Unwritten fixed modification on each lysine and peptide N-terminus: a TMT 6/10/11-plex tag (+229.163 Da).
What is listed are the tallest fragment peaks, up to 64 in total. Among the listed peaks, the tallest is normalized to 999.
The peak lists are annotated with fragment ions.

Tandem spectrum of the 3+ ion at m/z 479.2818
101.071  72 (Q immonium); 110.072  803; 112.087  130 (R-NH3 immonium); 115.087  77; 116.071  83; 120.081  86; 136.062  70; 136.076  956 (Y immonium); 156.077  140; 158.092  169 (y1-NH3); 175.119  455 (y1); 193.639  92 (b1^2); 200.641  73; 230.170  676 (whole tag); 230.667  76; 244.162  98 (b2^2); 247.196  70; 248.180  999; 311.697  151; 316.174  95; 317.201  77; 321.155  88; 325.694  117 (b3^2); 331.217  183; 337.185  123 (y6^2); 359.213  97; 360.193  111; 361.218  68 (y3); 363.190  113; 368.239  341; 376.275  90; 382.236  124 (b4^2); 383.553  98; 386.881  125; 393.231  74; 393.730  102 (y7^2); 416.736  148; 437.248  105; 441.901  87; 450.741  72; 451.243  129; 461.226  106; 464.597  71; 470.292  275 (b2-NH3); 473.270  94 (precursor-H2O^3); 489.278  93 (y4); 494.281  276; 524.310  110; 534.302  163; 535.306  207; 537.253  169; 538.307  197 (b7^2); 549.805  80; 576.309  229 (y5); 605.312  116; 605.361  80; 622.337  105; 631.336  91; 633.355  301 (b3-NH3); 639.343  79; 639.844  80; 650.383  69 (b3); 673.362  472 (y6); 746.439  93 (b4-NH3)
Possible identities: {"RTYLPSQVSR": 0.90}
Molecular formula: C60[13C]4H107N18[15N]O18
Theoretical neutral mass: 1434.8146 Da
Bond coverage: 8 of 9
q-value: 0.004
From protein: Coatomer subunit beta' (COPB2, P35606)
Protein's organism: Homo sapiens
Precursor neutral mass: 1434.824 Da

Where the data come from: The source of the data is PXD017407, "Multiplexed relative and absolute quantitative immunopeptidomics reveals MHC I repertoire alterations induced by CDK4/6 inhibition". Source organism: Homo sapiens. The study develops a quantitative immunopeptidomics platform that uses heavy isotope-coded peptide MHC standards and TMT multiplexing to measure MHC class I peptide repertoire changes. Melanoma cell lines were treated with the CDK4/6 inhibitor palbociclib (1 or 10 µM, 72 h) or DMSO, with three biological replicates per condition pooled into TMT 6-plex runs; interferon-gamma stimulation was also profiled. Sample conditions: strain: IPC-298; material: cultured cells; extract: MHC class I immunoprecipitated peptides. Digestion of the proteins employed trypsin. The instrument in this experiment was Q Exactive HF; ions were fragmented by HCD.